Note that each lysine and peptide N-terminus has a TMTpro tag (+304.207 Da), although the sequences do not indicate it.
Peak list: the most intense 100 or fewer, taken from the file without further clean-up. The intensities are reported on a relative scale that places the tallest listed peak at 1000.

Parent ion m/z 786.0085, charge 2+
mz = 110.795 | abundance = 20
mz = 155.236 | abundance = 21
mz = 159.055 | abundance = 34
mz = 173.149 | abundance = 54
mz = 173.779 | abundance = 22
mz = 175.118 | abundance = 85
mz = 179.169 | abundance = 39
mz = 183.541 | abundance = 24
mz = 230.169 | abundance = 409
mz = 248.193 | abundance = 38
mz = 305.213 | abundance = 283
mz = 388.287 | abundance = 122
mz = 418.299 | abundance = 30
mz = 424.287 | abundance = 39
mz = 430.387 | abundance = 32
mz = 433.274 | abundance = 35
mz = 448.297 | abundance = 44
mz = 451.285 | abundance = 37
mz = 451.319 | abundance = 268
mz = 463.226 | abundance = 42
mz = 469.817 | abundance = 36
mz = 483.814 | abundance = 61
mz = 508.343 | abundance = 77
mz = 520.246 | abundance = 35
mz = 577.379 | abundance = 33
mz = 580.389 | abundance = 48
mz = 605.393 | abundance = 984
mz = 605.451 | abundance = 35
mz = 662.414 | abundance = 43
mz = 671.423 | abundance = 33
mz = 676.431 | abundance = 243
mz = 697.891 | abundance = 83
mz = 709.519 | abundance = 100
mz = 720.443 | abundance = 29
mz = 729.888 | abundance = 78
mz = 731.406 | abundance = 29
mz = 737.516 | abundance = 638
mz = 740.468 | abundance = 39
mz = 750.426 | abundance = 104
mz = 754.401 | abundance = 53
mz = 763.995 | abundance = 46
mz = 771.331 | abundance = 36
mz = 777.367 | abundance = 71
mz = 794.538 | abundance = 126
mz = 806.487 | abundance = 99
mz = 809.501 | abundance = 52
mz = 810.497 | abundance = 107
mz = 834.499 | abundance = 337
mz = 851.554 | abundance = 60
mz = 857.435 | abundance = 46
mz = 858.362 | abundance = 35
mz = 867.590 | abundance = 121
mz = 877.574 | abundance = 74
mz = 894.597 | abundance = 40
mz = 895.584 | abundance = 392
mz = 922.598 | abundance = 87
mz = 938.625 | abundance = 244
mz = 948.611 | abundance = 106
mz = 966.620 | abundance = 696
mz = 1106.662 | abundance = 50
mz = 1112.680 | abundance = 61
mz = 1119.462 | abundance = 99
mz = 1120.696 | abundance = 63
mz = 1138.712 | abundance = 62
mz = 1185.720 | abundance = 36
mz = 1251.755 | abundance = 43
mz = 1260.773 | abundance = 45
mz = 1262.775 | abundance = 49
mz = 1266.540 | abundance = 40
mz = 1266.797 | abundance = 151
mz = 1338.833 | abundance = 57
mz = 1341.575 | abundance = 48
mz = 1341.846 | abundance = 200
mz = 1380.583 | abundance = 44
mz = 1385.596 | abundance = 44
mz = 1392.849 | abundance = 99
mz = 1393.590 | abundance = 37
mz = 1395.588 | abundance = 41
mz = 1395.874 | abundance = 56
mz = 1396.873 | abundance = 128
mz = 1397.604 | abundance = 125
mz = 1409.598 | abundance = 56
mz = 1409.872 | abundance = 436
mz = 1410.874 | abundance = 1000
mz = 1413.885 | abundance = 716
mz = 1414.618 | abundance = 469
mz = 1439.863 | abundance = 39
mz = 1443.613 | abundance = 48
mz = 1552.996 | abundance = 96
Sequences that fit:
  KGTAPGK | 98%
Molecular formula: C52[13C]21H126N12[15N]6O18 | Protein match: Junctional adhesion molecule A (F11r, O88792) | Species: Mus musculus | Neutral mass: 1570.002 Da | Residues whose order the peaks leave open: none
Assigned peaks: 305.21 [cleaved tag], 451.32 [y1], 483.81 [b4^2+], 508.34 [y2], 605.39 [y3], 676.43 [y4], 709.52 [a1], 737.52 [b1], 794.54 [b2], 834.50 [y6], 867.59 [a3], 877.57 [b3-H2O], 895.58 [b3], 938.63 [a4], 948.61 [b4-H2O], 966.62 [b4], 1120.70 [b6]

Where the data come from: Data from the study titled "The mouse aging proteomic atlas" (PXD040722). The specimen is from Mus musculus. Sample details: strain: C57BL/6J; genotype: wild type; mixed in run: ages 6, 15, 24 and 30 months. Peptides were generated by digestion with trypsin. Data were collected on Orbitrap Fusion Lumos.